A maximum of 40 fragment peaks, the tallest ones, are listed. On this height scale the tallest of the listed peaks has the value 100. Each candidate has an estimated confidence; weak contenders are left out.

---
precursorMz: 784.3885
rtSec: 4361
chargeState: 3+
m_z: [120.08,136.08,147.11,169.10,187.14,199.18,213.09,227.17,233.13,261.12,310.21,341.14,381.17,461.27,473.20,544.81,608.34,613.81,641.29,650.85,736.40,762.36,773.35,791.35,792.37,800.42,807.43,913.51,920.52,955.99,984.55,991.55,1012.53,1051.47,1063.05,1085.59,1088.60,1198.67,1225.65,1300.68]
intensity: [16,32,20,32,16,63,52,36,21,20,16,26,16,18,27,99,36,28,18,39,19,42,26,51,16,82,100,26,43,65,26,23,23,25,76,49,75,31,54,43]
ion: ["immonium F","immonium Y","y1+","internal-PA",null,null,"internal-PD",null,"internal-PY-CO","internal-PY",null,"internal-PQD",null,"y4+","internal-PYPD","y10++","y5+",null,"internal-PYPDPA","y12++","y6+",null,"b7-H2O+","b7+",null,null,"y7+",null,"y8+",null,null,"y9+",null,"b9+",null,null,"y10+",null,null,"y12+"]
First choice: YSSPQDLPYPDPAIAQFSVQK, firm
Modifications: none; Elemental formula: C108H159N25O34; Monoisotopic mass: 2350.1481 Da; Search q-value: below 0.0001; Residues whose order the peaks leave open: Y1-L7, P8-Y9, P10-D11, S18-Q20

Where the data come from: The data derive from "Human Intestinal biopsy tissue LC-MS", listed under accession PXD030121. Organism of origin: Homo sapiens. Experimental condition: material: colon biopsy tissue; clinical group: severe ulcerative colitis; treatment: none (no infliximab history). The sample was digested using trypsin. How were the spectra acquired? On Orbitrap Exploris 480, using HCD.